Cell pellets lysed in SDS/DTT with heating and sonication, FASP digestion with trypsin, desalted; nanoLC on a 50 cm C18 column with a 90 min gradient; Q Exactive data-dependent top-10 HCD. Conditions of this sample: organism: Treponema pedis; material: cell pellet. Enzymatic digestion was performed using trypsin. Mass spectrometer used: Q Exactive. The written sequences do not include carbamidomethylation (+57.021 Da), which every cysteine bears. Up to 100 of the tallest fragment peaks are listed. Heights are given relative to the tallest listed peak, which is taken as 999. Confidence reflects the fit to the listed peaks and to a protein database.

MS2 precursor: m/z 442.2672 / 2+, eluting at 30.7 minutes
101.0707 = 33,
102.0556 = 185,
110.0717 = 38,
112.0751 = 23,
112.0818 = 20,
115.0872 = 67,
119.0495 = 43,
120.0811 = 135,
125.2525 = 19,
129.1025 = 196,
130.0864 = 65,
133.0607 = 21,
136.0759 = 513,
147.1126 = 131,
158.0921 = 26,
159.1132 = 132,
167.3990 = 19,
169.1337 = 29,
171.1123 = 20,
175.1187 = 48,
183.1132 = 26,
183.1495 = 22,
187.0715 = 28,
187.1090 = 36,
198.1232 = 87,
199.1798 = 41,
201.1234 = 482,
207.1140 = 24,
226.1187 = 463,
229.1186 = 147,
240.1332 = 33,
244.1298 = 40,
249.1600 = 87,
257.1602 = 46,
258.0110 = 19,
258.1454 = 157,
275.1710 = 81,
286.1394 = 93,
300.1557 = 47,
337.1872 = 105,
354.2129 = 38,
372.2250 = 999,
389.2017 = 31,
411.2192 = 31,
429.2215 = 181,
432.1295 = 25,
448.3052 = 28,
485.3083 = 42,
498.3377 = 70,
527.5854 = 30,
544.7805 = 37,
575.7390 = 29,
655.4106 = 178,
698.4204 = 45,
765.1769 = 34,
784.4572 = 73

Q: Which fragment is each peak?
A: 147.1126 is y(1) | 275.1710 is y(2) | 372.2250 is y(3) | 485.3083 is y(4) | 655.4106 is y(6) | 784.4572 is y(7) | 229.1186 is b(2) | 286.1394 is b(3) | 129.1025 is y(1)-H2O | 130.0864 is y(1)-NH3 | 257.1602 is y(2)-H2O | 354.2129 is y(3)-H2O | 201.1234 is a(2) | 258.1454 is a(3) | 171.1123 is internal-GL | 187.0715 is internal-EG | 198.1232 is internal-PQ-CO | 226.1187 is internal-PQ | 300.1557 is internal-EGL | 101.0707 is imm Q | 102.0556 is imm E

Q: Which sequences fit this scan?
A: VEGLLPQK
Confidence: 99%

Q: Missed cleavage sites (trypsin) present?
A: Missed cleavages: none.

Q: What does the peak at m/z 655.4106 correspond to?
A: m/z 655.4106 is due to y(6), that is, the last 6 residues (GLLPQK), charge 1+.

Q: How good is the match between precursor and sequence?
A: Theoretical m/z 442.2660; mass error +2.7 ppm.